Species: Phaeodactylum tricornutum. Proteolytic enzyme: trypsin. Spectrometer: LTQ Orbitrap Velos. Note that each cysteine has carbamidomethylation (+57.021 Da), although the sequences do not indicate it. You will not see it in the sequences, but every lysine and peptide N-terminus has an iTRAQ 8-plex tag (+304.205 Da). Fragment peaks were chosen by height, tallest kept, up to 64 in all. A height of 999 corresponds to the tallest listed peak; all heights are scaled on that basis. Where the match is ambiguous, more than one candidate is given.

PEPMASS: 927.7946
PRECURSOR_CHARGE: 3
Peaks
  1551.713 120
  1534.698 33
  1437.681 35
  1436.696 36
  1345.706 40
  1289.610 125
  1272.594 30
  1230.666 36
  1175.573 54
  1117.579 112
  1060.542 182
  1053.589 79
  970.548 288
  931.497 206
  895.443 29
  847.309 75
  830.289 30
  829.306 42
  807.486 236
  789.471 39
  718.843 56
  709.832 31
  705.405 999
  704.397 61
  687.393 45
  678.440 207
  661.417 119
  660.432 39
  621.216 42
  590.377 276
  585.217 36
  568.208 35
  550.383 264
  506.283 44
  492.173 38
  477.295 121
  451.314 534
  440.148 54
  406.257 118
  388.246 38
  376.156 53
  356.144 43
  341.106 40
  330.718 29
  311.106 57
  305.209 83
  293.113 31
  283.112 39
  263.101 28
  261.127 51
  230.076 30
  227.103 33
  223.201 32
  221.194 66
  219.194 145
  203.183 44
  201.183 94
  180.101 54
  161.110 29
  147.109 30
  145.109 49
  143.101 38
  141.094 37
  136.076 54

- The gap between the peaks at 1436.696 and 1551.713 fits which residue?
  Difference 115.017, in line with aspartate (D) (residue mass 115.027).

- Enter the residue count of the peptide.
  A total of 18 residues.

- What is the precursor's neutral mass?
  2780.362 Da = 3 × (m/z − 1.00728).

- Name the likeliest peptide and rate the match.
  - TALDPEEN[Deamidated]NFDLM[Oxidation]YEQVK - high
- TALDPEENN[Deamidated]FDLM[Oxidation]YEQVK - very low
Localization is not certain.

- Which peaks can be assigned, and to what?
    705.405 b4
  451.314 y1
  970.548 y5
  590.377 b3
  550.383 y2
  807.486 y4
  678.440 y3
  931.497 b6
  1060.542 b7
  1289.610 b9
  477.295 b2
  1551.713 b11
  661.417 y3-NH3
  406.257 b1
  1117.579 y6
  305.209 whole tag
  1053.589 y6-CH4SO
  311.106 int. M[Oxidation]Y
  136.076 immonium Y
  1175.573 b8
  440.148 int. M[Oxidation]YE
  261.127 int. LM[Oxidation]
  687.393 b4-H2O
  356.144 int. PEE
  1345.706 y8
  789.471 y4-H2O
  660.432 y3-H2O
  283.112 int. M[Oxidation]Y-CO
  492.173 int. N[Deamidated]NFD
  1230.666 y7
  1436.696 b10
  568.208 int. M[Oxidation]YEQ
  227.103 int. PE
  1534.698 b11-NH3
  293.113 int. YE
  1272.594 b9-NH3
  230.076 int. N[Deamidated]N
  263.101 int. FD

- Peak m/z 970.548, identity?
  Ion y5 is the peak at m/z 970.548: the last 5 residues (YEQVK), charge 1+.

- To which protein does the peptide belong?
  Phosphoribulokinase (Prk, B5Y5F0), residues 119 to 136.

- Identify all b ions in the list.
  b1, b2, b3, b4, b6, b7, b8, b9, b10 and b11.

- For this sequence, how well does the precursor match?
  The theoretical m/z is 927.7965, which gives an error of -2.0 ppm.